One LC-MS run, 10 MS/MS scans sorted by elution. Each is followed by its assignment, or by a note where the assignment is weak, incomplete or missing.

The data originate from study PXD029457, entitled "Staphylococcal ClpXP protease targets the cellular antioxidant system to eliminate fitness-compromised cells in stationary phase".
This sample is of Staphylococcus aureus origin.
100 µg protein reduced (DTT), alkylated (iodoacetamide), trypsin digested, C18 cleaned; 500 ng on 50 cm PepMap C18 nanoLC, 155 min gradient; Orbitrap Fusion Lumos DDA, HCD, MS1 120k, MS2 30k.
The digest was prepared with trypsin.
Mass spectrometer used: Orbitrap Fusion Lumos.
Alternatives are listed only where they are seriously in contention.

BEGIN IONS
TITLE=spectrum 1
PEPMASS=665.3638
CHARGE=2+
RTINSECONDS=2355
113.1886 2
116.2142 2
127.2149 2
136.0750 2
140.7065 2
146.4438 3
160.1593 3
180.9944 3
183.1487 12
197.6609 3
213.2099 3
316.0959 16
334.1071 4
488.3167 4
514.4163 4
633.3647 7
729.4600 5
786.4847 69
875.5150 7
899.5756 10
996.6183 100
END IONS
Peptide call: EGM(+15.99)PIGAK(+42.01)VTLR
Est. probability: 40%
Peak annotations: 996.6183 [y9], 786.4847 [y7], 316.0959 [b3-18], 899.5756 [y8], 633.3647 [precursor-64(2+)], 729.4600 [y6], 334.1071 [b3], 488.3167 [y4]

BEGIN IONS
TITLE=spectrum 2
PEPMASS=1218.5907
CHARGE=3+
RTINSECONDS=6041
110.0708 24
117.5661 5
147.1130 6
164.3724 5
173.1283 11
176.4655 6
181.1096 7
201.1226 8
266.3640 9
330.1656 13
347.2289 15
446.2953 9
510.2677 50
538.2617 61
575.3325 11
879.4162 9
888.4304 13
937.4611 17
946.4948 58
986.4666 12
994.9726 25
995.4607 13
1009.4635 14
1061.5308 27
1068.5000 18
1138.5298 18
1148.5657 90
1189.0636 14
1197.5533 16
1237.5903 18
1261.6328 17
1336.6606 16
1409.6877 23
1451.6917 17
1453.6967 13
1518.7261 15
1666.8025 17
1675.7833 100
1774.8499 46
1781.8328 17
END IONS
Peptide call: SIEAHPNATVQFNHEVVDFEQLSN(+0.98)GQWEVTVK
Est. probability: 98%
Modifications: deamidation on N24
Chemical formula: C162H241N43O54
Error: +1.9 ppm
Peak annotations: 1675.7833 [b15], 1148.5657 [b11], 538.2617 [b5], 946.4948 [y8], 510.2677 [a5], 1774.8499 [b16], 1061.5308 [y9], 994.9726 [b18(2+)], 110.0708 [imm. H], 1409.6877 [b13], 1068.5000 [b19(2+)], 1261.6328 [y11], 937.4611 [b17(2+)], 1518.7261 [y13], 347.2289 [y3], 330.1656 [b3], 986.4666 [b18-17(2+)], 173.1283 [a2], 575.3325 [y5], 879.4162 [b16-17(2+)], 446.2953 [y4], 201.1226 [b2], 147.1130 [y1]

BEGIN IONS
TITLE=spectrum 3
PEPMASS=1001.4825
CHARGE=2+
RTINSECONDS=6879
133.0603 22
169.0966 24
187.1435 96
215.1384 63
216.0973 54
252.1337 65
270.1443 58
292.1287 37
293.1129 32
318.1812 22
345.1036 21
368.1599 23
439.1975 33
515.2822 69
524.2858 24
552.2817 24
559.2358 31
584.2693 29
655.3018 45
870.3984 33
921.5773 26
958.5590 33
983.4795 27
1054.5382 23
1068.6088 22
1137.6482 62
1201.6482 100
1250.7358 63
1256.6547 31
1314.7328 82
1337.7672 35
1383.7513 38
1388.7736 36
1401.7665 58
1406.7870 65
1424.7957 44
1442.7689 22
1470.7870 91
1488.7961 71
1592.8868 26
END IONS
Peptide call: LGFYAPTAGQEASQLASQY
Est. probability: 60%
Peak annotations: 292.1287 [y2-18], 293.1129 [y2-17], 524.2858 [a5], 552.2817 [b5], 318.1812 [b3]

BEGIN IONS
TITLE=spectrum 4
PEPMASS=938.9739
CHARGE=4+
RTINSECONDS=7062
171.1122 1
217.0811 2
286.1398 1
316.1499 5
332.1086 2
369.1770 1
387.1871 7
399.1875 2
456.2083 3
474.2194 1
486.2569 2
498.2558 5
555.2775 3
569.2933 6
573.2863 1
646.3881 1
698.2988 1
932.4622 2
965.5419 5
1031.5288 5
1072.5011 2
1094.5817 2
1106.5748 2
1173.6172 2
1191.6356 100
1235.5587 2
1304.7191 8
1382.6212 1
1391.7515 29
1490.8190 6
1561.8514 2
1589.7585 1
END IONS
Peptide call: SHSEIHQLVPEDFAVN(+0.98)GIISSNGTIGEVDGEIIFK
Est. probability: 30%
Other candidates: SHSEIHQLVPEDFAVNGIISSN(+0.98)GTIGEVDGEIIFK (confidence 30%)
Peak annotations, assuming the first: 1031.5288 [b9], 1106.5748 [y10], 932.4622 [b8]

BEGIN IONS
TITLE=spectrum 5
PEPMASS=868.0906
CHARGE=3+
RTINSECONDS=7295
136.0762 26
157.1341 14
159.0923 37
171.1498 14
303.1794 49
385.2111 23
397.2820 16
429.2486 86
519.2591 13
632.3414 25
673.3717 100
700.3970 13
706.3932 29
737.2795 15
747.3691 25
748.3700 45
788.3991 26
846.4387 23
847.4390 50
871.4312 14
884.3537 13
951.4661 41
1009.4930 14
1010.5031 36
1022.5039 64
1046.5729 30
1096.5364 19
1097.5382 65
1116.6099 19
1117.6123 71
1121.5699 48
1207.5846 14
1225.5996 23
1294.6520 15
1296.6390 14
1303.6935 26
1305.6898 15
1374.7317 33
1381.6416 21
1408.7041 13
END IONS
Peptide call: VVADIFAN(+0.98)GYQSDVVAYDPFPNAK as its M+1 isotope
Est. probability: 85%
Modifications: deamidation on N8
Chemical formula: C120H173N27O38
Peak annotations: 673.3717 [y6], 429.2486 [y4], 1022.5039 [y9], 1121.5699 [y10], 951.4661 [y8], 136.0762 [imm. Y], 788.3991 [y7], 385.2111 [b4], 1381.6416 [b13], 171.1498 [a2], 871.4312 [b9-17]

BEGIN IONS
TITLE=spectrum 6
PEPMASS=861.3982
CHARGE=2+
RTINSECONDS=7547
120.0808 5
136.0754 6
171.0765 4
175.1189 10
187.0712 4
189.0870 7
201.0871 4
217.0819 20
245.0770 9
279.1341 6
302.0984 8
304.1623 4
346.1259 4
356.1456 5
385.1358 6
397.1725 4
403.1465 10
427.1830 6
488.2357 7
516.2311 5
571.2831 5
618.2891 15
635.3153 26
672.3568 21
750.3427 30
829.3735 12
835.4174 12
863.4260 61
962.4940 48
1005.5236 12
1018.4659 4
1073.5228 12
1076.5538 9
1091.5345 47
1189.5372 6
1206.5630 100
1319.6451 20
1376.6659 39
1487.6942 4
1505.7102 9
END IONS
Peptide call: TDEGLDEVIDW(+31.99)IER
Est. probability: 90%
Modifications: dioxidation on W11
Chemical formula: C73H112N18O30
Error: +1.6 ppm
Peak annotations: 1206.5630 [y9], 863.4260 [y6], 962.4940 [y7], 1091.5345 [y8], 1376.6659 [y11], 750.3427 [y5], 635.3153 [y4], 217.0819 [b2], 1319.6451 [y10], 618.2891 [y4-17], 1073.5228 [y8-18], 403.1465 [b4], 175.1189 [y1], 1505.7102 [y12], 245.0770 [internal-DE], 302.0984 [internal-DEG], 488.2357 [a5], 189.0870 [a2], 1189.5372 [y9-17], 385.1358 [b4-18], 516.2311 [b5], 1487.6942 [y12-18], 187.0712 [internal-EG], 304.1623 [y2], 346.1259 [b3]

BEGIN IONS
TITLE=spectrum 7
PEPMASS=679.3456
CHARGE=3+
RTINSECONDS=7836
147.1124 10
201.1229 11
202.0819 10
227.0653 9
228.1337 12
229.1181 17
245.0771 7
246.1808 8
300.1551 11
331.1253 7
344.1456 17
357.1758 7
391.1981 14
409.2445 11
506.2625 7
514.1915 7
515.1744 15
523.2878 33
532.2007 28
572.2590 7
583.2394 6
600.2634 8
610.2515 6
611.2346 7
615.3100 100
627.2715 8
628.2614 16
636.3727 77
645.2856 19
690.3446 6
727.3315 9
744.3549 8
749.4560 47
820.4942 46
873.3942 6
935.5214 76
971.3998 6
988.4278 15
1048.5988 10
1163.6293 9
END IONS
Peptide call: SNSNEIVEDLDAIINYVK
Est. probability: 99%
Modifications: none
Chemical formula: C88H142N22O33
Error: +2.0 ppm
Peak annotations: 636.3727 [y5], 935.5214 [y8], 749.4560 [y6], 820.4942 [y7], 523.2878 [y4], 532.2007 [b5], 645.2856 [b6], 229.1181 [internal-VE], 344.1456 [internal-VED], 628.2614 [b6-17], 988.4278 [b9], 515.1744 [b5-17], 391.1981 [internal-INY], 228.1337 [internal-IN], 201.1229 [internal-VE-28], 409.2445 [y3], 300.1551 [internal-LDA], 147.1124 [y1], 1048.5988 [y9], 202.0819 [b2], 1163.6293 [y10], 727.3315 [b7-17], 227.0653 [internal-ED-18], 627.2715 [b6-18], 744.3549 [b7], 246.1808 [y2], 514.1915 [b5-18], 331.1253 [internal-SNE], 245.0771 [internal-ED], 506.2625 [y4-17], 357.1758 [internal-NEI], 971.3998 [b9-17], 873.3942 [b8]

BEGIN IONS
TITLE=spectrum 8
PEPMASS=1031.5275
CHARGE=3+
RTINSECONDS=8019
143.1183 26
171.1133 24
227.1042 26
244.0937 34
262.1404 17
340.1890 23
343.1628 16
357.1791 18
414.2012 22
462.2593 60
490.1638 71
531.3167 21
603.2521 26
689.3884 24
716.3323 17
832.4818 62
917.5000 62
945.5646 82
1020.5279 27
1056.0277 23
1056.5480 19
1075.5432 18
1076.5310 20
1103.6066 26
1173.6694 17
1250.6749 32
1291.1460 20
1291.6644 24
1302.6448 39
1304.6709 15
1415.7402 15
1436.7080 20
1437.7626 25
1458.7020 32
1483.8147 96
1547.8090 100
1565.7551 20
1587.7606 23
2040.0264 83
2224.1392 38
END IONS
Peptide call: AVENVNEIIAPEIIEGEFSVLDQVSIDK plus a sodium ion in place of a proton (+21.982 Da), site not determined
Est. probability: 40%
Peak annotations: 2040.0264 [y18], 917.5000 [y8], 462.2593 [y4], 2224.1392 [y20], 1458.7020 [y13], 1250.6749 [y11], 1020.5279 [y18(2+)], 143.1183 [a2], 1103.6066 [y10], 689.3884 [y6], 171.1133 [b2], 1587.7606 [y14], 340.1890 [internal-PEI], 1056.0277 [y19(2+)], 414.2012 [b4], 357.1791 [internal-NEI], 262.1404 [y2], 343.1628 [internal-VEN]

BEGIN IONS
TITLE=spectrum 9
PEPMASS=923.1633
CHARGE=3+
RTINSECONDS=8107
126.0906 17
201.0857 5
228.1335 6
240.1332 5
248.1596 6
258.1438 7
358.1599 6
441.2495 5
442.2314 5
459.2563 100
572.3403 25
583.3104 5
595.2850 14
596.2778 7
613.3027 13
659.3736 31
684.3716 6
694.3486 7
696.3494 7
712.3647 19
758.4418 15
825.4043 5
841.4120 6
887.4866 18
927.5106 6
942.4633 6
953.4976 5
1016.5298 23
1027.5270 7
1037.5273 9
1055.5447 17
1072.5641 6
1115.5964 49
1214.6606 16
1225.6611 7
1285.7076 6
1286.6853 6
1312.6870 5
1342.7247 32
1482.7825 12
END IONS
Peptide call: unidentified

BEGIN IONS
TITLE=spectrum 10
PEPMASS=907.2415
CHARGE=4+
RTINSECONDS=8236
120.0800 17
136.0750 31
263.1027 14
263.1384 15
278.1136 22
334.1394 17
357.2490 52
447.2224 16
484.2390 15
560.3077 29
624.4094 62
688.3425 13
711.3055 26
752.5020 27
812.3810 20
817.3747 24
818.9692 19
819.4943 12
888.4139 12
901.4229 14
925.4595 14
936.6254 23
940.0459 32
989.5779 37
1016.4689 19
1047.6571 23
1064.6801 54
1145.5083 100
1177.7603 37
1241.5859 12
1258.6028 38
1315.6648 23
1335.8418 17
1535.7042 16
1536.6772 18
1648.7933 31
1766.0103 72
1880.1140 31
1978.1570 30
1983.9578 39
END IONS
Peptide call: unknown